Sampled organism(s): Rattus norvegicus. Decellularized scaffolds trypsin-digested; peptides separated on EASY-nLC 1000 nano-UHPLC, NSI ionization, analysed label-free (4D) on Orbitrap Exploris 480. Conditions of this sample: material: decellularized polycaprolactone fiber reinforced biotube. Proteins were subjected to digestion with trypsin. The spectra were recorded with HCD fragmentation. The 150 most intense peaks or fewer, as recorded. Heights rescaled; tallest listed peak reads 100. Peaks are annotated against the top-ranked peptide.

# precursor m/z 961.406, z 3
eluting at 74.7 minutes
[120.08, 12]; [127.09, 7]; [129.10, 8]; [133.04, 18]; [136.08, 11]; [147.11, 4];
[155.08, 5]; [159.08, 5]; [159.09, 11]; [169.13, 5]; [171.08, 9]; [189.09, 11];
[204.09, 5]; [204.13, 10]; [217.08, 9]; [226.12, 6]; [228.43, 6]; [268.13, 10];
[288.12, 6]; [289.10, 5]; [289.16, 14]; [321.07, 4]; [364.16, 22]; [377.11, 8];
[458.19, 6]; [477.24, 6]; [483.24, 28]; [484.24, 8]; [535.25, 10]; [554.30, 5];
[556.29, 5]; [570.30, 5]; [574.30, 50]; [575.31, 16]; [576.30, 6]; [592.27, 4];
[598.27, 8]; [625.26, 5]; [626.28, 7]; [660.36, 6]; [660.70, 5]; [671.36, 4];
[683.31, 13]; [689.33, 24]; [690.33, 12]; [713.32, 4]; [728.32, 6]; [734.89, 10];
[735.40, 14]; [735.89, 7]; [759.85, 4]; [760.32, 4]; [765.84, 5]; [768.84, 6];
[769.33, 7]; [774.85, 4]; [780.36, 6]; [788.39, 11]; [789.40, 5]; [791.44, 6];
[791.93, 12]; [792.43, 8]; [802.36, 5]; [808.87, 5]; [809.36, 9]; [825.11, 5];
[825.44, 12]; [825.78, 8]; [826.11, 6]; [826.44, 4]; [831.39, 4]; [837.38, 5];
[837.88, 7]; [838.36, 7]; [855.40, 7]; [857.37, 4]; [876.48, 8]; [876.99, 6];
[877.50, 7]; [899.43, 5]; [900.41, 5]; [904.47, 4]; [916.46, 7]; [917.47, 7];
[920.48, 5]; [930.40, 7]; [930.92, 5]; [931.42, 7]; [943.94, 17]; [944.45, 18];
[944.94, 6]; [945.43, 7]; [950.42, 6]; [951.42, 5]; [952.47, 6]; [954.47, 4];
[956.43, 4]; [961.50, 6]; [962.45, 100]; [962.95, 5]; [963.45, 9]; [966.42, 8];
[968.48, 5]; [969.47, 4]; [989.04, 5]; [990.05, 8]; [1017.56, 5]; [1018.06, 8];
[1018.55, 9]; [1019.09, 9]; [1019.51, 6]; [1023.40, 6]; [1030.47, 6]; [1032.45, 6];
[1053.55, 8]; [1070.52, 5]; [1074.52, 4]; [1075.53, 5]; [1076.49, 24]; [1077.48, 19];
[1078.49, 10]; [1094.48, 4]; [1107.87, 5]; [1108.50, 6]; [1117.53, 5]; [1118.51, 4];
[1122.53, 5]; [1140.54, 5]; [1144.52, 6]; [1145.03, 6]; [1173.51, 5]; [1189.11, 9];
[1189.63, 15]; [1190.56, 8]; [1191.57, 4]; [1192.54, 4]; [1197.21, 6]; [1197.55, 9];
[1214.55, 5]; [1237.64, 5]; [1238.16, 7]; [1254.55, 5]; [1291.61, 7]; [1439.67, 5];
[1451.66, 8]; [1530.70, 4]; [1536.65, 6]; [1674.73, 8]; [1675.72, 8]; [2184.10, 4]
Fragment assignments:
y1 +K	147.11
y2 +G	204.13
y3 +C[Carbamidomethyl]	364.16
y4 +I	477.24
y5 +P	574.30
y6 +D	689.33
y7 +V	788.39
y8 +Q	916.46
y9 +C[Carbamidomethyl]	1076.49
y14++	808.87
y15++ +G	837.38
y16++ +W	930.40
y22++	1173.51
b2 +SE	217.08
b3 +C[Carbamidomethyl]	377.11
b10	1023.40
y1-H2O	129.10
y8-NH3	899.43
a2	189.09
Imm-C(cam)	133.04
Imm-W	159.09
y5 isotope	575.31
y6 isotope	690.33
y7 isotope	789.40
y15++ isotope	837.88
y9 isotope	1077.48
y9 2nd isotope	1078.49
Top candidate: SEC[Carbamidomethyl]C[Carbamidomethyl]SSLGAAWGSPC[Carbamidomethyl]T[Dehydrated]IC[Carbamidomethyl]QVDPIC[Carbamidomethyl]GK - 0.20 or SEC[Carbamidomethyl]C[Carbamidomethyl]SSLGAAWGS[Dehydrated]PC[Carbamidomethyl]TIC[Carbamidomethyl]QVDPIC[Carbamidomethyl]GK - 0.15